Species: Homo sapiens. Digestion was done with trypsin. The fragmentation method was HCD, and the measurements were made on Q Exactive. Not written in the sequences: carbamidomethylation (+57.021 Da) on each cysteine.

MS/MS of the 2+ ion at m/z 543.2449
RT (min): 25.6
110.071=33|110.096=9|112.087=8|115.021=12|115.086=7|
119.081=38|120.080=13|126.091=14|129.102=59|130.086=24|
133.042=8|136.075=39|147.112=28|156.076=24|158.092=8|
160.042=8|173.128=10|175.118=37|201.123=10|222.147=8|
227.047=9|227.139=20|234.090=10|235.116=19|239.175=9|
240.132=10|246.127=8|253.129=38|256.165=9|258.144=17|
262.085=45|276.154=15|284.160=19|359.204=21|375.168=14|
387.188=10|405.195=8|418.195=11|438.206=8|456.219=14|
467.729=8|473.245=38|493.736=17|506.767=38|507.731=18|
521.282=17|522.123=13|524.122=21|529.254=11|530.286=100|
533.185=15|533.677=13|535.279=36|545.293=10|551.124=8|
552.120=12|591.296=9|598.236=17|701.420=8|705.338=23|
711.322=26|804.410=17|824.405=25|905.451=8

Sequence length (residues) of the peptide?
9 residues in total.

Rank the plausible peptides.
1. TCIICGQPH 99%

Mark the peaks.
mz,ion
262.085,b2+
253.129,y2+
110.071,imm. H
711.322,y6+
824.405,y7+
156.076,y1+
235.116,y2-H2O+
598.236,y5+
375.168,b3+
234.090,a2+
133.042,imm. C(cam)
438.206,y4+